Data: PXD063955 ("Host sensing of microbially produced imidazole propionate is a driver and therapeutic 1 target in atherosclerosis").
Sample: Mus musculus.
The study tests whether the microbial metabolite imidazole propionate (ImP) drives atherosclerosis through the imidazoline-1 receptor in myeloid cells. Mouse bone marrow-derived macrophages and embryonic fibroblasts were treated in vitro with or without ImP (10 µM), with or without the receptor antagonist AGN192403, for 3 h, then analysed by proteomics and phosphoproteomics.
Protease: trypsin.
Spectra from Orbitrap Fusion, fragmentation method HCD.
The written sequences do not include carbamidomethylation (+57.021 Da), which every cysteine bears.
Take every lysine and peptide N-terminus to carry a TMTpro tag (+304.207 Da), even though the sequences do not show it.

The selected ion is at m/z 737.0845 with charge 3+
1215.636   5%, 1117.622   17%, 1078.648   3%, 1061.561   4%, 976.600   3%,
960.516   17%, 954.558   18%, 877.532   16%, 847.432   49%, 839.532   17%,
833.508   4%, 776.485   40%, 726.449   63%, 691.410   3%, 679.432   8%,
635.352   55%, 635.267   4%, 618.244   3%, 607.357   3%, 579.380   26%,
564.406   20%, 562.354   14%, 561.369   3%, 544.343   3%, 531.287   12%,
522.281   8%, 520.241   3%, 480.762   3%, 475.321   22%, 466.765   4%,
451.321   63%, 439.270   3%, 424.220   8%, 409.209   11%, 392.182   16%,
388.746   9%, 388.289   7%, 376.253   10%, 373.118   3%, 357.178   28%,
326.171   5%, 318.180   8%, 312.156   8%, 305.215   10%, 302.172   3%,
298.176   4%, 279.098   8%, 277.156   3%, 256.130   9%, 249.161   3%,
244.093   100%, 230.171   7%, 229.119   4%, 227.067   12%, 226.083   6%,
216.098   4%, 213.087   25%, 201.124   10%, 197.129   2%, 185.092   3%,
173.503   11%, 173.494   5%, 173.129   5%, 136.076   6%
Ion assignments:
- y1, 451.321
- b3, 635.352
- b5, 847.432
- y4, 776.485
- b2, 475.321
- y2, 564.406
- b6, 960.516
- y5, 877.532
- b1, 376.253
- intact tag, 305.215
- y4^2, 388.746
- y3, 679.432
- int(PDI), 326.171
- b9-H2O, 1215.636
- b7, 1061.561
- int(VTP), 298.176
- int(CPD), 373.118
- a3, 607.357
- y6, 976.600
- int(TVT), 302.172
- y5^2, 439.270
Peptide candidates:
1. AVCPDITATVTPDLK [99%]
Calculated monoisotopic mass: 2208.2321 Da
Intensity explained: 40%
Backbone bonds with an ion: 12 of 14
Protein: Phosphoribosylformylglycinamidine synthase (Pfas, Q5SUR0)
Protein positions: 828-842